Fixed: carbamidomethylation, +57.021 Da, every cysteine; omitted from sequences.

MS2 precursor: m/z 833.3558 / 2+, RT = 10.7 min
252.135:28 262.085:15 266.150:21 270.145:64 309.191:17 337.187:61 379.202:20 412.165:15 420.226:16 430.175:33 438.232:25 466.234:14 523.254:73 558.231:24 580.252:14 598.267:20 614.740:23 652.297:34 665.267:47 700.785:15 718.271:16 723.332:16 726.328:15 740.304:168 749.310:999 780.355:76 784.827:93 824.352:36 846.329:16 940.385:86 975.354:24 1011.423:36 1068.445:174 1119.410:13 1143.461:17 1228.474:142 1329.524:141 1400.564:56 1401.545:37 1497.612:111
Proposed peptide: PAPATCGACGAEGSMTK, probability 99%
Error: +0.8 ppm
Matched intensity: 96%
Bonds covered: 14 of 16
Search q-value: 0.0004
Identified fragments: internal PAT-H2O at 252.135; internal TC at 262.085; b3 at 266.150; internal PAT at 270.145; a4 at 309.191; b4 at 337.187; y3 at 379.202; b5-H2O at 420.226; internal PATC at 430.175; b5 at 438.232; y4 at 466.234; y5 at 523.254; internal PATCGA at 558.231; b6-H2O at 580.252; b6 at 598.267; y12^2+ at 614.740; y6 at 652.297; y13^2+ at 665.267; y14^2+ at 700.785; y7 at 723.332; b8 at 726.328; y15-H2O^2+ at 740.304; y15^2+ at 749.310; y8 at 780.355; y16^2+ at 784.827; parent-H2O^2+ at 824.352; y9 at 940.385; y10 at 1011.423; y11 at 1068.445; b12 at 1143.461; y12 at 1228.474; y13 at 1329.524; y14 at 1400.564; y15 at 1497.612

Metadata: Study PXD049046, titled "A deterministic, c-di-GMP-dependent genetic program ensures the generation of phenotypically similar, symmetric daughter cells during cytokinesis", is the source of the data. The analysed material came from Myxococcus xanthus. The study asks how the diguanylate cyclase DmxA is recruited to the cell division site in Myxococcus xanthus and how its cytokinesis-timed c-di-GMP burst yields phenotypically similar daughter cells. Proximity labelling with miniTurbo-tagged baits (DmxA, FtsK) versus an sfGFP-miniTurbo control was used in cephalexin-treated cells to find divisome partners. Sample conditions: material: cells; treatment: biotin 100 µM and cephalexin 35 µg/ml; time: 4 h; medium: 1% CTT liquid medium; extract: streptavidin enrichment of biotinylated proteins, on-bead tryptic digest. Protease used: trypsin. Fragmentation: HCD; instrument: Orbitrap Exploris 480.